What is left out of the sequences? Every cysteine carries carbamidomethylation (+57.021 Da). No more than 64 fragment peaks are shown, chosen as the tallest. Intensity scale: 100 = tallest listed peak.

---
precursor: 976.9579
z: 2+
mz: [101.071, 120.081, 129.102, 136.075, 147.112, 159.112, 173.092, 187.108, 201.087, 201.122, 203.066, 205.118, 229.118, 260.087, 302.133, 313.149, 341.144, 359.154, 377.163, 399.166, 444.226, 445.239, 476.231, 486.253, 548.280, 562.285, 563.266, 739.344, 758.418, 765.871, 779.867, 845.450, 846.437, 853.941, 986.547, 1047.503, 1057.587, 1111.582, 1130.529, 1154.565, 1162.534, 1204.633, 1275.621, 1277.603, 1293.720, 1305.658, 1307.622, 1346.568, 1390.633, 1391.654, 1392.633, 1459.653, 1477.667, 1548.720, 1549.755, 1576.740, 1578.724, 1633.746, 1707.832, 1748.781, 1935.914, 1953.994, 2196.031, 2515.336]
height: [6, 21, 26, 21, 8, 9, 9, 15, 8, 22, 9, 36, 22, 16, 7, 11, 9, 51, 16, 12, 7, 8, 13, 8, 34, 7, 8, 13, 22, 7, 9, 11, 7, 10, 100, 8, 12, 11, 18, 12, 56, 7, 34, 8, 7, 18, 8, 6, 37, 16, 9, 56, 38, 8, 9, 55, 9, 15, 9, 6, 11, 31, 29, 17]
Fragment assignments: 136.08: imm Y, 187.11: y2-H2O, 201.12: a2, 203.07: int. SD, 205.12: y2, 229.12: b2, 260.09: int. GDS, 302.13: y3-H2O, 359.15: y4-H2O, 377.16: y4, 476.23: y5, 548.28: b4, 563.27: y6, 739.34: b13++, 758.42: b6, 779.87: b14-H2O++, 845.45: b7, 1047.50: b9, 1162.53: b10, 1275.62: b11, 1390.63: b12, 1459.65: b13-H2O, 1477.67: b13, 1576.74: b14, 1633.75: b15, 1748.78: b16
Peptide call: DLYRPLSSDDLDSVGDSV
Match probability: 99%
Modified residues: none; Chemical formula: C82H129N21O34; Precursor mass error: +0.1 ppm; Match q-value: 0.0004; Organism: Mus musculus

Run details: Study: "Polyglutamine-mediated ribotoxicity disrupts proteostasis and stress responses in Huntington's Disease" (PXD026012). Organisms in this study: Homo sapiens and Mus musculus. Polysome or detergent-resistant aggregate proteins precipitated with methanol-chloroform, reduced, alkylated and trypsin digested in urea. Peptides were separated by nanoLC on a C18 EASY-Spray column and analysed by data-dependent MS/MS on a Q Exactive Plus or Orbitrap Elite. Experimental condition: method: HCD, Orbitrap MS/MS peak list (MaxQuant). The protease used was trypsin. Multiply charged fragments may be listed at their singly charged m/z, since the data were charge-deconvoluted.